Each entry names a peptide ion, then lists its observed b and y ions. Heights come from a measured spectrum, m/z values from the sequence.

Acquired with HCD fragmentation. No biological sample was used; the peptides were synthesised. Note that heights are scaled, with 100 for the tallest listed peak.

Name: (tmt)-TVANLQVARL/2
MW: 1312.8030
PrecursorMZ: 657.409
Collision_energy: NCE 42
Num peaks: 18
132.1019 1 y1
288.2030 8 y2
331.2179 48 b1
359.2401 8 y3
430.2863 32 b2
458.3085 6 y4
501.3234 30 b3
586.3671 11 y5
591.8615 9 b9++
615.3663 100 b4
699.4512 4 y6
728.4504 37 b5
813.4941 9 y7
856.5090 34 b6
884.5312 18 y8
955.5774 6 b7
983.5997 15 y9
1026.6145 6 b8

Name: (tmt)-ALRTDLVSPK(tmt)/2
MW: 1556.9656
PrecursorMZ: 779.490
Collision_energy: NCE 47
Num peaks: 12
301.2073 100 b1
376.2757 59 y1
393.7372 24 b5++
414.2914 49 b2
473.3285 75 y2
560.3605 24 y3
570.3925 17 b3
659.4290 14 y4
671.4402 14 b4
786.4671 84 b5
899.5512 8 b6
998.6196 5 b7

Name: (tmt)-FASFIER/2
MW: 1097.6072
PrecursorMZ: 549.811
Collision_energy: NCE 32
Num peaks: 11
175.1190 100 y1
304.1616 5 y2
377.2386 14 b1
448.2757 9 b2
535.3077 22 b3
564.3140 3 y4
651.3461 7 y5
682.3762 65 b4
722.3832 20 y6
795.4603 42 b5
924.5028 43 b6